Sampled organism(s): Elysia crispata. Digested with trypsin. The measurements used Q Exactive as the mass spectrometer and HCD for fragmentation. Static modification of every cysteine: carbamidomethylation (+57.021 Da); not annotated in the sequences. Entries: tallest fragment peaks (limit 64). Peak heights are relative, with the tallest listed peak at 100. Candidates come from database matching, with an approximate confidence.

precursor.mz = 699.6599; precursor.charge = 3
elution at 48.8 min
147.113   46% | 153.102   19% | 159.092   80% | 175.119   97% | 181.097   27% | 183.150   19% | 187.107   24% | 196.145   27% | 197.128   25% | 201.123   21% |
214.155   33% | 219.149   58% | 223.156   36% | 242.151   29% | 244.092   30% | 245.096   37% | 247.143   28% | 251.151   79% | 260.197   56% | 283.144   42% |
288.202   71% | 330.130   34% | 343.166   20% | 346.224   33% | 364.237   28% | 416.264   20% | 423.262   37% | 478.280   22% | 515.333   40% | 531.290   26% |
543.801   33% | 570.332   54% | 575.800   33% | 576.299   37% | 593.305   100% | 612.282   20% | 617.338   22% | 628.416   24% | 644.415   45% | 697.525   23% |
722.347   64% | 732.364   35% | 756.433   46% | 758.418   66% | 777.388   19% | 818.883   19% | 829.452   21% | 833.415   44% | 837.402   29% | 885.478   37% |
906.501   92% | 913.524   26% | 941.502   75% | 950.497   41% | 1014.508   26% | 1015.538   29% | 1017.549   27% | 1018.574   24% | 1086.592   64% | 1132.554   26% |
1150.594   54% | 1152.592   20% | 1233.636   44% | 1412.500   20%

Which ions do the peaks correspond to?
147.11 = y1+, 260.20 = y2+, 423.26 = y3+, 570.33 = y4+, 756.43 = y6+, 885.48 = y7+, 1014.51 = y8+, 251.15 = b2+, 364.24 = b3+, 478.28 = b4+, 593.31 = b5+, 722.35 = b6+, 346.22 = b3-H2O+, 223.16 = a2+

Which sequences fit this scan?
1. HLINDECSNEESVFYLK (confidence 0.99)

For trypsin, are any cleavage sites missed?
No.

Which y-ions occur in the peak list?
y1, y2, y3, y4, y6, y7 and y8.

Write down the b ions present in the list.
b2, b3, b4, b5 and b6.

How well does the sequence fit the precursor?
The calculated m/z is 699.6580, so the error is +2.8 ppm.